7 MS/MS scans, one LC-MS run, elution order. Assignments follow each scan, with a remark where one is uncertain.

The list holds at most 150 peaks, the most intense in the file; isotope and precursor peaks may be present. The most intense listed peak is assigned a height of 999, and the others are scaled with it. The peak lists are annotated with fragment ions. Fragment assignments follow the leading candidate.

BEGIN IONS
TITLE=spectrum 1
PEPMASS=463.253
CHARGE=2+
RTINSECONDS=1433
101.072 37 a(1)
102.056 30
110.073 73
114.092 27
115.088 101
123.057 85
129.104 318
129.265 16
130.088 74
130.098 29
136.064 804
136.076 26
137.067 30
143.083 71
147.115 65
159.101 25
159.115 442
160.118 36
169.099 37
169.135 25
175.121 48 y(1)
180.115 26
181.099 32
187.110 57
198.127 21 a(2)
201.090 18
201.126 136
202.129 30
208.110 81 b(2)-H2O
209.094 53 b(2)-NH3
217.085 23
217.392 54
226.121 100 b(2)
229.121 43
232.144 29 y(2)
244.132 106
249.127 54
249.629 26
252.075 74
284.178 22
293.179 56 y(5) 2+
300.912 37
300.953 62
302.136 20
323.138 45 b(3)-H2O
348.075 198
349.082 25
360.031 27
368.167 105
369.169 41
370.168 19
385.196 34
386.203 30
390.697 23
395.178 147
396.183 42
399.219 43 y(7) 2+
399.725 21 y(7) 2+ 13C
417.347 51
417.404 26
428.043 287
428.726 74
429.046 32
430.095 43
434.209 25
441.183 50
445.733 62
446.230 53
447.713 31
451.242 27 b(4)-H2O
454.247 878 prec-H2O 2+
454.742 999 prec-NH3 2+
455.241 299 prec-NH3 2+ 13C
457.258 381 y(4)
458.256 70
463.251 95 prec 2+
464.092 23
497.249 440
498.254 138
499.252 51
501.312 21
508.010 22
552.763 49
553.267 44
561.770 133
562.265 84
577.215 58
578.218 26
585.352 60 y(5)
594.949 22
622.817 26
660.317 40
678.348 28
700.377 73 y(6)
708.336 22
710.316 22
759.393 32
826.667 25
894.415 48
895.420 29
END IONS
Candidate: QPDKPQGR
Assignment confidence: 0.85
Bond coverage: 6 of 7 | Termini: one end was not made by the enzyme

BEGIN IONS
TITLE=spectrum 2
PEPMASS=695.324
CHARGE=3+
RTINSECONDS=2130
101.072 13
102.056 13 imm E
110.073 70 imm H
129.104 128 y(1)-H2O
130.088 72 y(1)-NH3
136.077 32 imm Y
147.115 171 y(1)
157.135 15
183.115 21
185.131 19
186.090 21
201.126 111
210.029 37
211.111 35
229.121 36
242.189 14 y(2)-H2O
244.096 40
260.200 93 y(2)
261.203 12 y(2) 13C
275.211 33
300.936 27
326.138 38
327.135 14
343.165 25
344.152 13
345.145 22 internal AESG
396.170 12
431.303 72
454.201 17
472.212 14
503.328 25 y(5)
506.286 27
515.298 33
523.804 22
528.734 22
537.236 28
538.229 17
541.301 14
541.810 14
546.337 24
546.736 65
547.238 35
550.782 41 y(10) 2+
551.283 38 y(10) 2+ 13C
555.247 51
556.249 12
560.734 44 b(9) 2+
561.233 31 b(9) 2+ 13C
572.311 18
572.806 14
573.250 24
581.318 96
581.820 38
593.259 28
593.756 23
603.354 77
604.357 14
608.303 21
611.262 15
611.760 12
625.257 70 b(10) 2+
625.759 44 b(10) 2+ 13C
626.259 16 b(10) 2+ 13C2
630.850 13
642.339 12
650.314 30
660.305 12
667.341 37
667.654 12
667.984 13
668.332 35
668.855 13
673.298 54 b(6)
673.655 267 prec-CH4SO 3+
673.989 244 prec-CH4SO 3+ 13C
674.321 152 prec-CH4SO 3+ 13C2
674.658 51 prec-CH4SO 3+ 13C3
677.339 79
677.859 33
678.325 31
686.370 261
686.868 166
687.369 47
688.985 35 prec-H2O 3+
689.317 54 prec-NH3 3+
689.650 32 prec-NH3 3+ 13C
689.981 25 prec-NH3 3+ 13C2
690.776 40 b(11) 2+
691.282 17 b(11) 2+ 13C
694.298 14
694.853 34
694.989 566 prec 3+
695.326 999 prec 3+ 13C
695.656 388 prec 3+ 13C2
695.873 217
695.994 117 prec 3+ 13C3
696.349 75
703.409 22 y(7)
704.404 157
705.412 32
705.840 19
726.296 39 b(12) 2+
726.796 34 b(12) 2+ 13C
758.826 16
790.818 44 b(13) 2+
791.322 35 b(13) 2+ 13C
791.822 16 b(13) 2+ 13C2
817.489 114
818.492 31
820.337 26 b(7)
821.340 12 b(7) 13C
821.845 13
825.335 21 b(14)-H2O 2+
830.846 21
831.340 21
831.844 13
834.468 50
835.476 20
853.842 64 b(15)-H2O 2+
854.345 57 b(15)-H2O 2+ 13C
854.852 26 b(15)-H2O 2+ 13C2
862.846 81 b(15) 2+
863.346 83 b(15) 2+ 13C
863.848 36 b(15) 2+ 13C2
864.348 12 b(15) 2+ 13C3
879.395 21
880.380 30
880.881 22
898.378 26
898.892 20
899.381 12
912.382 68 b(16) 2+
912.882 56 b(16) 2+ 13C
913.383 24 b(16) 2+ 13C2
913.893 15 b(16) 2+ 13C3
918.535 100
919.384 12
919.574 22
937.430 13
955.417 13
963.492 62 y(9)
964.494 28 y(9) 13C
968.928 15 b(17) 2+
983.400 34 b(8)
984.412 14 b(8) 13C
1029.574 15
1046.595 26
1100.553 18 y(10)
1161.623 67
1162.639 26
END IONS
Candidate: TREGNDM[Oxidation]YHEMAESGVLK as its M+1 isotope
Assignment confidence: 0.99
Bond coverage: 11 of 17

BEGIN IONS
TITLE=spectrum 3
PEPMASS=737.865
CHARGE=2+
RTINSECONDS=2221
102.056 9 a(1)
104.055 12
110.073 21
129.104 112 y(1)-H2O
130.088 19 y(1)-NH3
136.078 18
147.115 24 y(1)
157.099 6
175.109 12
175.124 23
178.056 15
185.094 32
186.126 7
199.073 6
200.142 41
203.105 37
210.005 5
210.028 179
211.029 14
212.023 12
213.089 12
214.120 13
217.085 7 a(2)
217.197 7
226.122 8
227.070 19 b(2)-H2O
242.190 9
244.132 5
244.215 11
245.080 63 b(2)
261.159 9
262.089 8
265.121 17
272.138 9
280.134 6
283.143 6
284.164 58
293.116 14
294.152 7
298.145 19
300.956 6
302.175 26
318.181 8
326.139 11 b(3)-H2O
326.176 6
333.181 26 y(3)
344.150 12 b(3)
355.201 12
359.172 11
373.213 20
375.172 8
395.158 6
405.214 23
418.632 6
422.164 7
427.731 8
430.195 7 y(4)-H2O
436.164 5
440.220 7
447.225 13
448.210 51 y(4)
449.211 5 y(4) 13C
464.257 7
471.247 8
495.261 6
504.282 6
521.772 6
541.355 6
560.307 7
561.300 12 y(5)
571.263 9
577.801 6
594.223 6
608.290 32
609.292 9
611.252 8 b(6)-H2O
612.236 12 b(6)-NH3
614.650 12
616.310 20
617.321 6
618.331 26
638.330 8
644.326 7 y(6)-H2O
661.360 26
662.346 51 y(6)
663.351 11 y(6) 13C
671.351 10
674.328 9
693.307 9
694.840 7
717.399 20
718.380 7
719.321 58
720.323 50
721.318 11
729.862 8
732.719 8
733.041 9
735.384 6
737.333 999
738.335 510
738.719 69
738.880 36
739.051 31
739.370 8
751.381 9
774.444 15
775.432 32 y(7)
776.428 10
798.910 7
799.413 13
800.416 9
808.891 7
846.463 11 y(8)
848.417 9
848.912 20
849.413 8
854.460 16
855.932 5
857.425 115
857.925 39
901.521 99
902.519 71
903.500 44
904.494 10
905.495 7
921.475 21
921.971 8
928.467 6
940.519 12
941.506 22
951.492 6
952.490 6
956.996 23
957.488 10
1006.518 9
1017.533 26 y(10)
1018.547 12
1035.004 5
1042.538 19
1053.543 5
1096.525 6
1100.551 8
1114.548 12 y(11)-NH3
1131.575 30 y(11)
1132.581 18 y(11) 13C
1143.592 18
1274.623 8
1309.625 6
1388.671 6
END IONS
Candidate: EDVNNGAITIN[Deamidated]GEK
Assignment confidence: 0.98
Bond coverage: 10 of 13

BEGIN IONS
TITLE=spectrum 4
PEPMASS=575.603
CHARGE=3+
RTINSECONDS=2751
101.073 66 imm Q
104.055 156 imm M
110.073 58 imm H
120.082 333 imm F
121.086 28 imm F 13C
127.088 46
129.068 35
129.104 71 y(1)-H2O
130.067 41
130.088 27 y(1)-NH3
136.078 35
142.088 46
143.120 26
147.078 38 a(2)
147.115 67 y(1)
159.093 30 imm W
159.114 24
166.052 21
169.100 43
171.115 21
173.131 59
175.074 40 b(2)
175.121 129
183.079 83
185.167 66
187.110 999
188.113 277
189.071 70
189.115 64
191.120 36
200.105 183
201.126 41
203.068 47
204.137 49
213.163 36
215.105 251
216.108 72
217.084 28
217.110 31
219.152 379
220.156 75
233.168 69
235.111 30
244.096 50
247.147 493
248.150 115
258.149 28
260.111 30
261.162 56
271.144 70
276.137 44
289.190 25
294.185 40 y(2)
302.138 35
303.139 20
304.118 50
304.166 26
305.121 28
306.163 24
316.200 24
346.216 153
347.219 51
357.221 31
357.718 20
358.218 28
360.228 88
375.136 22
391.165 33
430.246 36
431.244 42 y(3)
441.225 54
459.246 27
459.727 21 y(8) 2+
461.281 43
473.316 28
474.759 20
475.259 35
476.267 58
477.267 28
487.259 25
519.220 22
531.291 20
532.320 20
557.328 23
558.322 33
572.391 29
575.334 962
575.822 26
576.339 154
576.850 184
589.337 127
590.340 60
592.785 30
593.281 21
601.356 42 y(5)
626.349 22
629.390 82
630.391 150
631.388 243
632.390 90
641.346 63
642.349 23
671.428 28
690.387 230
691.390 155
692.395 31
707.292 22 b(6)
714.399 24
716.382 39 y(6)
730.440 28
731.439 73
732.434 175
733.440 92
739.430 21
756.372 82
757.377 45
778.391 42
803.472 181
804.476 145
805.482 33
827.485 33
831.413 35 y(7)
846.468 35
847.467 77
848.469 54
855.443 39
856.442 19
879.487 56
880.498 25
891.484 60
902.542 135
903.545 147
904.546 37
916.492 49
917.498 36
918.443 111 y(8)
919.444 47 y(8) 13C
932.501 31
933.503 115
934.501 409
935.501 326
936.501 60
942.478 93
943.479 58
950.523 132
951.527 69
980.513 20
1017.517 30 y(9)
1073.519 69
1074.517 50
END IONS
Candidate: SSQM[Oxidation]WAVSDDGIHFK as its M+1 isotope
Assignment confidence: 0.70
Other candidates: SSQMW[Oxidation]AVSDDGIHFK as its M+1 isotope, probability 0.10; SSQ[Deamidated]M[Oxidation]WAVSDDGIHFK, probability 0.05

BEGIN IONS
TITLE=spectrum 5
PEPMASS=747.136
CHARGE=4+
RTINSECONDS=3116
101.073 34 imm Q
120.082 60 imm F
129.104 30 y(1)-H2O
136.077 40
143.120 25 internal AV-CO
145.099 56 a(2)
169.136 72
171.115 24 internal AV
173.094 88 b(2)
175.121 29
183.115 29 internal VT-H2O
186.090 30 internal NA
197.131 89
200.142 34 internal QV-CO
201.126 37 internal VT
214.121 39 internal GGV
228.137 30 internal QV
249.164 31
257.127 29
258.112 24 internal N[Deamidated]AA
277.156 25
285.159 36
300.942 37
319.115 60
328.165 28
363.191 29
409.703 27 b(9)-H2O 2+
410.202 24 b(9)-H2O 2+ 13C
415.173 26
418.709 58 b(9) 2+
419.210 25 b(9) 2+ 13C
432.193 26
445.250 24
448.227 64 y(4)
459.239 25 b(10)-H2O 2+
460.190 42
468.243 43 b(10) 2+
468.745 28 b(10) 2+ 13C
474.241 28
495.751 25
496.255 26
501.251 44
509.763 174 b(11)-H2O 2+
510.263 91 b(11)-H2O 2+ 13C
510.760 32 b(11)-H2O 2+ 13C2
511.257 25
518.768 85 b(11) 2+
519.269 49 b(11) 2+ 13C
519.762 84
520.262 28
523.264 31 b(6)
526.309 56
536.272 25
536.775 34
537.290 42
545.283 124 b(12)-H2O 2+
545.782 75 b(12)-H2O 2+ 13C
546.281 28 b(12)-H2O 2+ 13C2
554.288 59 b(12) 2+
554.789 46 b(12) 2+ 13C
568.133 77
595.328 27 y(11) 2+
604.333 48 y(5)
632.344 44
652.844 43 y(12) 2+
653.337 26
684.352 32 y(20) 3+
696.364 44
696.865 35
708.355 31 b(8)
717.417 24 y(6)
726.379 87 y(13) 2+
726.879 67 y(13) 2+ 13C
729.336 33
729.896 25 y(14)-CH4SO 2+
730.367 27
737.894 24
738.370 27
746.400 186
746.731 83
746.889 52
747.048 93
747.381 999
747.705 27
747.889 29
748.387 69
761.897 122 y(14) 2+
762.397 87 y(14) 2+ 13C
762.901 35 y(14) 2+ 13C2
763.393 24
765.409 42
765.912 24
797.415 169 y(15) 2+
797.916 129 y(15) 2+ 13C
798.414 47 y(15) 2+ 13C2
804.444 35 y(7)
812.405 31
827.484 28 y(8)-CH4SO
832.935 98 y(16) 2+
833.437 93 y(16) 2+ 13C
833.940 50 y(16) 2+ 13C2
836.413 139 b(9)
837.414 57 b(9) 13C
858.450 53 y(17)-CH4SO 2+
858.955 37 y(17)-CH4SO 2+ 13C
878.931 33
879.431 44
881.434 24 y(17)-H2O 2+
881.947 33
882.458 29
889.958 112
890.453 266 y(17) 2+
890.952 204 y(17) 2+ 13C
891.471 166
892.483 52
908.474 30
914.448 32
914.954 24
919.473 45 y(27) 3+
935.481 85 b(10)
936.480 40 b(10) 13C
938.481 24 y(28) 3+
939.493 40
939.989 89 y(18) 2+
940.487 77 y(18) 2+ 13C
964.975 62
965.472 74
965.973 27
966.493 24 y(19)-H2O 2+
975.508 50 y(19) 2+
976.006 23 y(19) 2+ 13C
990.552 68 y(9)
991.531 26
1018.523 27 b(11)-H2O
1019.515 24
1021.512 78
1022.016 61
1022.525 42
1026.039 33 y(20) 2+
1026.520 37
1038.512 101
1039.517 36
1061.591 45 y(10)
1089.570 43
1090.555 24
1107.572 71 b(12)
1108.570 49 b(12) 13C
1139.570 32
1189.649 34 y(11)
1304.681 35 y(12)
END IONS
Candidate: ATGGVHNAQVTAVN[Deamidated]AAAFDQAVSSLRPM[Oxidation]GK
Assignment confidence: 0.85
Other candidates: ATGGVHNAQVTAVNAAAFDQAVSSLRPM[Oxidation]GK as its M+1 isotope, probability 0.10
The extra dalton could be deamidation or an isotope peak.
Bond coverage: 21 of 29

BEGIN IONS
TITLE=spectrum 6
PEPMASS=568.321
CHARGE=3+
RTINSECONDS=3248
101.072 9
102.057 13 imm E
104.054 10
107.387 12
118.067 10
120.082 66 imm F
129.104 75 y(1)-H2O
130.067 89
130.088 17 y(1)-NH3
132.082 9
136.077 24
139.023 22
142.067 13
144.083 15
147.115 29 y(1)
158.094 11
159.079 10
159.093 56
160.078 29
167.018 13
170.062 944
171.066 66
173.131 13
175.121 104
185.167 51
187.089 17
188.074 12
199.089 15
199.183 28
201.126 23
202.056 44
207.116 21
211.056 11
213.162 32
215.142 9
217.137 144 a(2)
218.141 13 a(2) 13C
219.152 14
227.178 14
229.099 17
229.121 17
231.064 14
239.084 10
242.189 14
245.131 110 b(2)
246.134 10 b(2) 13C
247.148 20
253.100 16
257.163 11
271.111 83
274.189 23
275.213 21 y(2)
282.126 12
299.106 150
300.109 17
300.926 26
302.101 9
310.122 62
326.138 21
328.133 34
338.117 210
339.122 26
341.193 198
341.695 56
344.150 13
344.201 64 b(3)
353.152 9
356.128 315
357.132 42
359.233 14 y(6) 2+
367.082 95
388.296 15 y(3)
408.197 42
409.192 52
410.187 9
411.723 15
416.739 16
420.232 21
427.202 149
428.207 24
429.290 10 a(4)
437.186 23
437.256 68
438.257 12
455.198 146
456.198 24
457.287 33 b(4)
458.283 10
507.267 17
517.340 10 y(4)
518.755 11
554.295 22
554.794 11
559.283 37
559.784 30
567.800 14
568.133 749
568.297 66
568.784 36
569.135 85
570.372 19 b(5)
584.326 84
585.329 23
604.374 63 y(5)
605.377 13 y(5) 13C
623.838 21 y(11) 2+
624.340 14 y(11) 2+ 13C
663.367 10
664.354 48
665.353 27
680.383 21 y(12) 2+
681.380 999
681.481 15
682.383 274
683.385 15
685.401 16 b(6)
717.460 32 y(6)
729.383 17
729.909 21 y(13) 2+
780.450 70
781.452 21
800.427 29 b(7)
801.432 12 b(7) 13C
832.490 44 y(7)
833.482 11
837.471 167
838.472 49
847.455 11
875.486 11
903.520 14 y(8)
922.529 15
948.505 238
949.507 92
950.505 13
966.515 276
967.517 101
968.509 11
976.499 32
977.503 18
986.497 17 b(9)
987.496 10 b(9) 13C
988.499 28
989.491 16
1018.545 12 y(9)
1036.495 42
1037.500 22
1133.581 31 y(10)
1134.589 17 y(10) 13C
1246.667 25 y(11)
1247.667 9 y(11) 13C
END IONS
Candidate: PFVILDDADLSEIKK
Assignment confidence: 0.90
Bond coverage: 13 of 14 | Termini: one end was not made by the enzyme

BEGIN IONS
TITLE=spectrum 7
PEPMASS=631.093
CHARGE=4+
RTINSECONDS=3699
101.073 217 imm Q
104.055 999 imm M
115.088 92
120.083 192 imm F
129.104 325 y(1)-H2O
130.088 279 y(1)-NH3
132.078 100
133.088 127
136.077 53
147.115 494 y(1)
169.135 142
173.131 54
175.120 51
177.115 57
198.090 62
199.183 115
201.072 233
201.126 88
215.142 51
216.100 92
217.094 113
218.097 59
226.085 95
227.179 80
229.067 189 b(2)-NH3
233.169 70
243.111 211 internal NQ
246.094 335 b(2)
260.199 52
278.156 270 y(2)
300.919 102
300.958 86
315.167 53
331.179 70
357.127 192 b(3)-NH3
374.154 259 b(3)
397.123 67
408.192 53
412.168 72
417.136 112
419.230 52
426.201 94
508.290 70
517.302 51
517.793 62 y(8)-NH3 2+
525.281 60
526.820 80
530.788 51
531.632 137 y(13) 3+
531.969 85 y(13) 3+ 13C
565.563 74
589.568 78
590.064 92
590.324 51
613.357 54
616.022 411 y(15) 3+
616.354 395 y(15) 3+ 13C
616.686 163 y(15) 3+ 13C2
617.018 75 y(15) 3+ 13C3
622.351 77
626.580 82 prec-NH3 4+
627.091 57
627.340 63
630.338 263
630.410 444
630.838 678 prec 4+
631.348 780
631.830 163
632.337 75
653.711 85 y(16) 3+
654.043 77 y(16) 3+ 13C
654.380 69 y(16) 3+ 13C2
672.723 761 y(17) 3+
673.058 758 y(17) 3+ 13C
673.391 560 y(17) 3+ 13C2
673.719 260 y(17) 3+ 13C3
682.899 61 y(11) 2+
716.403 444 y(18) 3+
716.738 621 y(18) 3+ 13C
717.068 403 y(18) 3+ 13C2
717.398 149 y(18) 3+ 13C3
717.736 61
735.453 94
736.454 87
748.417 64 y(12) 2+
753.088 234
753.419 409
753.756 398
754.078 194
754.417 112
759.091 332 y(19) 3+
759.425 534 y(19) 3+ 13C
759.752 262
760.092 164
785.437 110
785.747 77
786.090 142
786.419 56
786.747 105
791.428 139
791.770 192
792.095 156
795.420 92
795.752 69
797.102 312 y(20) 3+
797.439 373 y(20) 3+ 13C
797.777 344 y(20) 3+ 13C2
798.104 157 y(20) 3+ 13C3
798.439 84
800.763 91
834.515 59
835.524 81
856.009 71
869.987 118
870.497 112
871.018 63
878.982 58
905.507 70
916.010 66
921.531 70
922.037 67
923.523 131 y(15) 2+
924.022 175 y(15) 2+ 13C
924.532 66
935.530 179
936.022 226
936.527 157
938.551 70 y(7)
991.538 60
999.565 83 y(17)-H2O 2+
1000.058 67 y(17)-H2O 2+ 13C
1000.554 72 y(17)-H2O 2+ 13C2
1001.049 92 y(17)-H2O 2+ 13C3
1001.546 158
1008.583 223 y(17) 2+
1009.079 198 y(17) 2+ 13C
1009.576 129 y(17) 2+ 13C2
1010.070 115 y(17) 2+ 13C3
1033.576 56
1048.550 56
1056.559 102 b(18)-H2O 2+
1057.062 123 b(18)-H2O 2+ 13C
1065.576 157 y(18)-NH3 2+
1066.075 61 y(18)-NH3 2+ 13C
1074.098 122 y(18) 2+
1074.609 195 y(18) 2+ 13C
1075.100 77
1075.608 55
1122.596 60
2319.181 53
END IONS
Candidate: MNQMGLPRPMAIELFRPFIMK as its M+1 isotope
Assignment confidence: 0.99
Bond coverage: 12 of 20

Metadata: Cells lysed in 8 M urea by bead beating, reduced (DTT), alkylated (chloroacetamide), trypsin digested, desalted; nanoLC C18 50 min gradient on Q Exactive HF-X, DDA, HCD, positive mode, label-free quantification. Experimental condition: material: bacterial cells; medium: meat simulation medium; time: exponential growth phase. Cleaved with trypsin. The instrument in this experiment was Q Exactive HF-X; ions were fragmented by HCD.